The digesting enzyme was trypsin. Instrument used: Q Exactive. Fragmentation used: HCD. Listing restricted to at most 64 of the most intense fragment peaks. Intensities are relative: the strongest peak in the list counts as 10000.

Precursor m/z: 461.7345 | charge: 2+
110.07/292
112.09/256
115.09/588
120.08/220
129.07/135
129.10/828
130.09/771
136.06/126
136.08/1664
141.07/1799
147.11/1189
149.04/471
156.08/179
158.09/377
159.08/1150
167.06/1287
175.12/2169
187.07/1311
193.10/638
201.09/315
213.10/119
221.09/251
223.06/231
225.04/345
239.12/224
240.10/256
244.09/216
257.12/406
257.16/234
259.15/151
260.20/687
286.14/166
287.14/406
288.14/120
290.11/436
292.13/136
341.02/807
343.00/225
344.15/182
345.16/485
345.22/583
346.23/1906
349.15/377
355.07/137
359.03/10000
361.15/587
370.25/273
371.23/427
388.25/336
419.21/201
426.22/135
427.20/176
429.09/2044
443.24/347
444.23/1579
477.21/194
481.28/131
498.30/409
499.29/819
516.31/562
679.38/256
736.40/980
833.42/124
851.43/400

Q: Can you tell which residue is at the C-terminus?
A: K, that is, lysine.

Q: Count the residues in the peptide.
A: A total of 8 residues.

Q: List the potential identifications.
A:
1. ADGYQQLK (secure)

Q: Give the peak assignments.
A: 147.11 -> y1, 260.20 -> y2, 388.25 -> y3, 516.31 -> y4, 679.38 -> y5, 736.40 -> y6, 851.43 -> y7, 426.22 -> y7^2, 187.07 -> b2, 244.09 -> b3, 129.10 -> y1-18, 130.09 -> y1-17, 371.23 -> y3-17, 498.30 -> y4-18, 499.29 -> y4-17, 833.42 -> y7-18, 159.08 -> a2, 349.15 -> int(GYQ), 477.21 -> int(GYQQ), 136.08 -> imm. Y